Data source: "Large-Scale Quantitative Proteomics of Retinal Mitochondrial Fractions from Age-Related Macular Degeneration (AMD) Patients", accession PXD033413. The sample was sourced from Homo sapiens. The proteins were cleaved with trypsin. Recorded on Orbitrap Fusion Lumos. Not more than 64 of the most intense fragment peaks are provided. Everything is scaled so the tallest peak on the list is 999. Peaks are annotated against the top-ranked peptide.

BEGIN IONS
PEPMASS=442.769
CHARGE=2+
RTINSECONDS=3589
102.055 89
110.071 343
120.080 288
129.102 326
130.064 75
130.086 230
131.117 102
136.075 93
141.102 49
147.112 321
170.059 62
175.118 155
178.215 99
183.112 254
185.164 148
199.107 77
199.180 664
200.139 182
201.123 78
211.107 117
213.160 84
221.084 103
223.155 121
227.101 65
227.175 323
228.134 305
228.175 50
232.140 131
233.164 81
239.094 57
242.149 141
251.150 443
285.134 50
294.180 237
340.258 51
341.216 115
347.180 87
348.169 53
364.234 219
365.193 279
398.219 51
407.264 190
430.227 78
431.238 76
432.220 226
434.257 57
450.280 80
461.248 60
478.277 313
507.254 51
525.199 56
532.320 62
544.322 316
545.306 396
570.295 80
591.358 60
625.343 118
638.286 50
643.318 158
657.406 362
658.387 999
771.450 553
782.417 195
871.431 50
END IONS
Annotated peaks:
110.071  imm H
120.080  imm F
129.102  y1-H2O
130.086  y1-NH3
147.112  y1
200.139  a2
211.107  b2-NH3
228.134  b2
294.180  y2
341.216  b3
364.234  internal-LHL
365.193  internal-NLH
398.219  internal-HLF
407.264  y3
434.257  p-NH3²⁺
450.280  a4
461.248  b4-NH3
478.277  b4
544.322  y4
591.358  b5
657.406  y5
771.450  y6
Candidate: LNLHLFK (confident)
Bond coverage: 6 of 6
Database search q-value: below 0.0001
Organism: Homo sapiens
Stretches of unproven order: none